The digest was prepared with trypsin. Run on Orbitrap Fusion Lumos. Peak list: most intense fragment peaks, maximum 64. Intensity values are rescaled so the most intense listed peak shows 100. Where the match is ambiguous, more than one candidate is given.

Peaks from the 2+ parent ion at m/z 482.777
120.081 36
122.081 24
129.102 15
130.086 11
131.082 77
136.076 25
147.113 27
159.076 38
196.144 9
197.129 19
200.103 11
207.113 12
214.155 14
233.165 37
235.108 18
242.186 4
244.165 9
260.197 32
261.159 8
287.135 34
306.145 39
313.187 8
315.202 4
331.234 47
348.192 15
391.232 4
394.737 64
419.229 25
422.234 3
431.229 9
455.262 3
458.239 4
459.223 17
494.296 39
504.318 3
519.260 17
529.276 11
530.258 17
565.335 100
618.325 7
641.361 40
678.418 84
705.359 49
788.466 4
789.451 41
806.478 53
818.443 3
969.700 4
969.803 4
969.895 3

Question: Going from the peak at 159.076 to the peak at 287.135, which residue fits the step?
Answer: The observed gap, 128.059, agrees with the residue mass of glutamine (Q), 128.059.

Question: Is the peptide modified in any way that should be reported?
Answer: No, none.

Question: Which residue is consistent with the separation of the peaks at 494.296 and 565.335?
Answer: Subtraction gives 71.039, which matches the residue mass of alanine (A) (71.037).

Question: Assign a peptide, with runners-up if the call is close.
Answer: SAQIAYALK
Estimated probability: 0.99

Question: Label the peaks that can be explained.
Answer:
129.102 y1-H2O
130.086 y1-NH3
131.082 a2
136.076 immonium Y
147.113 y1
159.076 b2
200.103 internal AQ
207.113 internal AY-CO
235.108 internal AY
242.186 y2-H2O
260.197 y2
287.135 b3
306.145 internal AYA
313.187 internal AQI
331.234 y3
419.229 internal IAYA
494.296 y4
565.335 y5
678.418 y6
705.359 b7
789.451 y7-NH3
806.478 y7
818.443 b8
Probably co-isolated: FLSVGM[Oxidation]APK (2+, m/z 483.26): y2 244.165, b2 261.159, y3 315.202, b3 348.192, y5 519.260, y6 618.325